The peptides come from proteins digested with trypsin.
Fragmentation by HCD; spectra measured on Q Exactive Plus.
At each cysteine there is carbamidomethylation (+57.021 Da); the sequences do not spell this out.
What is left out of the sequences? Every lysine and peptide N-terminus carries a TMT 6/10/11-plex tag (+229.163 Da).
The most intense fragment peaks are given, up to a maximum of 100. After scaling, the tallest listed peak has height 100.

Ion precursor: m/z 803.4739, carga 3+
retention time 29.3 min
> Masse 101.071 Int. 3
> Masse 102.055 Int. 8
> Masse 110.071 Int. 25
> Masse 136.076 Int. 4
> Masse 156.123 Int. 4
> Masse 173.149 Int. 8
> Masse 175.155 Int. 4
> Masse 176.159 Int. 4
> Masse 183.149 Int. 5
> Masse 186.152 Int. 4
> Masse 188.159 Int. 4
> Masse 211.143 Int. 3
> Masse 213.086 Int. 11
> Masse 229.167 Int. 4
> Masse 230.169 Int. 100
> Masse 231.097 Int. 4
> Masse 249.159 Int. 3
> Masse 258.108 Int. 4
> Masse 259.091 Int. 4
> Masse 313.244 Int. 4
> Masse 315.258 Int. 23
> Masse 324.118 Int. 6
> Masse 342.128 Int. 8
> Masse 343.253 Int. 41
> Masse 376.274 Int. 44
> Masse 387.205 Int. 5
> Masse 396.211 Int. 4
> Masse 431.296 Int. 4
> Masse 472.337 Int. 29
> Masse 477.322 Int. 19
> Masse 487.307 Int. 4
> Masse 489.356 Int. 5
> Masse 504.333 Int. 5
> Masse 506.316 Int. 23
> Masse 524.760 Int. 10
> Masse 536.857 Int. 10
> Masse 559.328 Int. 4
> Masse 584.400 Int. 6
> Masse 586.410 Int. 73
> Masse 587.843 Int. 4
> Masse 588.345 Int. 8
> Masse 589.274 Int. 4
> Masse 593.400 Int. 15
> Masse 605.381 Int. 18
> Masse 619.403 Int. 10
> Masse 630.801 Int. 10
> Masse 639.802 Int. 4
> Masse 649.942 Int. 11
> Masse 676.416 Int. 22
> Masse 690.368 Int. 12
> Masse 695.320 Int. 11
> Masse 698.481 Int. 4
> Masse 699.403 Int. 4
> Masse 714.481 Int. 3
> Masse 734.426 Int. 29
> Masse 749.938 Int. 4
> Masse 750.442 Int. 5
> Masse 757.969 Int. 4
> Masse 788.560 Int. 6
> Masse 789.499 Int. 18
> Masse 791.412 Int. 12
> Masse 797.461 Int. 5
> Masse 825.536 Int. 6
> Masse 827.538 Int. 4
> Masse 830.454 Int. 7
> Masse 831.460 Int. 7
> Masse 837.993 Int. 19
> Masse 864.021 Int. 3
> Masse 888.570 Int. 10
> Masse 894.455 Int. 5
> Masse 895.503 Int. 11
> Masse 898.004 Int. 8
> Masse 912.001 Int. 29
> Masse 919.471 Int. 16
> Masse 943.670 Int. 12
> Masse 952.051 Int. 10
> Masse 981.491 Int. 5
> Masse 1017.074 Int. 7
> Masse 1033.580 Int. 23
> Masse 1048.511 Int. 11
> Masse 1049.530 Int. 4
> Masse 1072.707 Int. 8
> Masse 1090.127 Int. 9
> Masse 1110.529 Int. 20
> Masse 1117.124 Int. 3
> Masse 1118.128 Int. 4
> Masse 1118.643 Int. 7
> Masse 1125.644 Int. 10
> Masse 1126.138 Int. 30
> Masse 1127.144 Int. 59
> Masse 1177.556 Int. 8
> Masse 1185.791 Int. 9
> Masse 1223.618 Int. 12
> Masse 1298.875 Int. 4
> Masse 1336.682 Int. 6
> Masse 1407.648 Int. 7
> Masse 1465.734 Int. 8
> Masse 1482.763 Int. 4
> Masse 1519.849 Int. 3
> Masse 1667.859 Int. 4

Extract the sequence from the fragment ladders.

At charge 3+, a precursor m/z of 803.4739 gives a neutral mass of 2407.400 Da.

Stepping through the y ions from the C-terminus, beginning from water plus a proton (19.018):
y1 376.274: +357.256 = K(+229.16)
y2 489.356: +113.082 = L/I
y3 586.410: +97.054 = P
y4 943.670: +357.260 = K(+229.16)
y5 1072.707: +129.037 = E
y6 1185.791: +113.084 = L/I
y7 1298.875: +113.084 = L/I
Intact peptide (MH+) less the final y ion: 1109.53 = an open gap

Take a proton (1.007) as the start and read the b series from the N-terminus:
b1 343.253: +342.246 = L/I with the terminal +229.16
b2 506.316: +163.063 = Y
b3 619.403: +113.087 = L/I
b4 734.426: +115.023 = D
b5 894.455: +160.029 = C(+57.02)
b6 981.491: +87.036 = S
b7 1110.529: +129.038 = E
b8 1223.618: +113.089 = L/I
b10 1465.734: +242.116 = maybe E + L/I, or N + Q; order not shown

The peptide assignment is IYIDCSEILEKPIK, for which the calculated mass is 2407.401 Da. The ladders do not distinguish L from I.

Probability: 0.99
Labelled peaks:
376.274 y1
489.356 y2
586.410 y3
943.670 y4
472.337 y4 2+
1072.707 y5
536.857 y5 2+
1185.791 y6
593.400 y6 2+
1298.875 y7
649.942 y7 2+
837.993 y10 2+
895.503 y11 2+
952.051 y12 2+
1033.580 y13 2+
343.253 b1
506.316 b2
619.403 b3
734.426 b4
894.455 b5
981.491 b6
1110.529 b7
1223.618 b8
1465.734 b10
912.001 b11 2+
1017.074 b13 2+
584.400 y6-H2O 2+
315.258 a1
797.461 parent-H2O 3+
183.149 int. PI-CO
211.143 int. PI
487.307 int. EK
102.055 immonium E
136.076 immonium Y
230.169 whole tag